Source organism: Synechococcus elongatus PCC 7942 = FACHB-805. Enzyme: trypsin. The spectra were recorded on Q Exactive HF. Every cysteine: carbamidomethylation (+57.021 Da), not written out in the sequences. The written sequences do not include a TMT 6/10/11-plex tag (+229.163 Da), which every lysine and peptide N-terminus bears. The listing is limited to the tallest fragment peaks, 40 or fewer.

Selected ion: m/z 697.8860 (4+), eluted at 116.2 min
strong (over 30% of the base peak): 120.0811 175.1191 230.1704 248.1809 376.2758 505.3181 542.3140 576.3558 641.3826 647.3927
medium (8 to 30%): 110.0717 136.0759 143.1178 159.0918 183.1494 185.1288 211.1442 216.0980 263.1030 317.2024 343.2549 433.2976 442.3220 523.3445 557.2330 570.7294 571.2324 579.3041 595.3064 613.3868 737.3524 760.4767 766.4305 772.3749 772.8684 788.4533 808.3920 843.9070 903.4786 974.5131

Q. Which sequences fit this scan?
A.
- SPQVFDANTWDAAALLVLAAEK: secure, 99%

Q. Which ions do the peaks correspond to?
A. {"120.0811": "F immonium", "159.0918": "W immonium", "185.1288": "int(AL)", "216.0980": "int(NT)", "230.1704": "cleaved tag", "263.1030": "int(FD)", "317.2024": "b1", "376.2758": "y1", "505.3181": "y2", "542.3140": "b3", "576.3558": "y3", "613.3868": "a4", "641.3826": "b4", "647.3927": "y4", "760.4767": "y5", "788.4533": "b5", "903.4786": "b6", "974.5131": "b7"}

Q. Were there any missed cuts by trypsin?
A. None were missed.